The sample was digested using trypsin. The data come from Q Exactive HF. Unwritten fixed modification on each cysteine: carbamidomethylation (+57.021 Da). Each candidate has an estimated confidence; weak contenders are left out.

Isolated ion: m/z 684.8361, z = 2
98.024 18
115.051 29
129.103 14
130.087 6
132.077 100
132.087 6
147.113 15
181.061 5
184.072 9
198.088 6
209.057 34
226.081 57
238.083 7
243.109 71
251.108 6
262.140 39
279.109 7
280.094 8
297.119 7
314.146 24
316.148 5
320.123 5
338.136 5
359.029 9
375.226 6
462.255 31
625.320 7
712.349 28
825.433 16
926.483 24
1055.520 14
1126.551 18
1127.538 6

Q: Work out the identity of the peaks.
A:
147.113: y1
262.140: y2
375.226: y3
462.255: y4
625.320: y5
712.349: y6
825.433: y7
926.483: y8
1055.520: y9
1126.551: y10
243.109: b2
314.146: b3
129.103: y1-H2O
130.087: y1-NH3
226.081: b2-NH3
297.119: b3-NH3
316.148: SID internal
320.123: SYS-H2O internal
338.136: SYS internal

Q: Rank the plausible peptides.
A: NQAETLSYSIDK
Conf.: 0.99

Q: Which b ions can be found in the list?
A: b2 and b3.

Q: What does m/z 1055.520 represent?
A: The signal at m/z 1055.520 corresponds to y9, namely the last 9 residues (ETLSYSIDK), charge 1+.